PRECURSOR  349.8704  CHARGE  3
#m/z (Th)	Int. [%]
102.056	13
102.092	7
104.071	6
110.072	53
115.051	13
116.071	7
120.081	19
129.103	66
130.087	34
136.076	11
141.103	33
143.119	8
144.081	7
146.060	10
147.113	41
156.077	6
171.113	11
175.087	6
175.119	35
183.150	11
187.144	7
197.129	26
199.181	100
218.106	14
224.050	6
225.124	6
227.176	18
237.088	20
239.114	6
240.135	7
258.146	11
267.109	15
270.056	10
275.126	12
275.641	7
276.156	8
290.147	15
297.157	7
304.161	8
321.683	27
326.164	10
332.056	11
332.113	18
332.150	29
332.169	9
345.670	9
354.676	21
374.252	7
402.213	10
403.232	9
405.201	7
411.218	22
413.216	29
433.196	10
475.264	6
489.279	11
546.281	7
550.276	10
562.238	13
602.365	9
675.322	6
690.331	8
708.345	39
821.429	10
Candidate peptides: {"IILGTHHEK": "99%"}
Modifications: none; Monoisotopic mass: 1046.5873 Da; Explained intensity: 55%; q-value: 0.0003; Protein match: Huntingtin-interacting protein 1-related protein (HIP1R, O75146); Position in protein: 54-62; Organism: Homo sapiens; Precursor neutral mass: 1046.589 Da
Peak labels:
147.113,y1
276.156,y2
413.216,y3
550.276,y4
275.641,y4++
326.164,y5++
708.345,y6
354.676,y6++
821.429,y7
411.218,y7++
227.176,b2
129.103,y1-H2O
130.087,y1-NH3
258.146,y2-H2O
690.331,y6-H2O
345.670,y6-H2O++
402.213,y7-H2O++
199.181,a2
143.119,int(LG-CO)
171.113,int(LG)
239.114,int(TH)
267.109,int(HE)
275.126,int(HH)
433.196,int(GTHH)
102.056,imm. E
110.072,imm. H

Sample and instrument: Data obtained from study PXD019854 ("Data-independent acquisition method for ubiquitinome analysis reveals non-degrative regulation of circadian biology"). The sample was taken from Homo sapiens. Sample details: strain: U2OS; material: cells; treatment: MG132 (proteasome inhibitor); dose: 10 µM; time: 4 h; medium: DMEM with 10% fetal bovine serum; extract: diGly (K-ε-GG) antibody enrichment; fraction: pool P2. Proteolytic enzyme: trypsin. For these measurements the instrument was Q Exactive and fragmentation was done by HCD.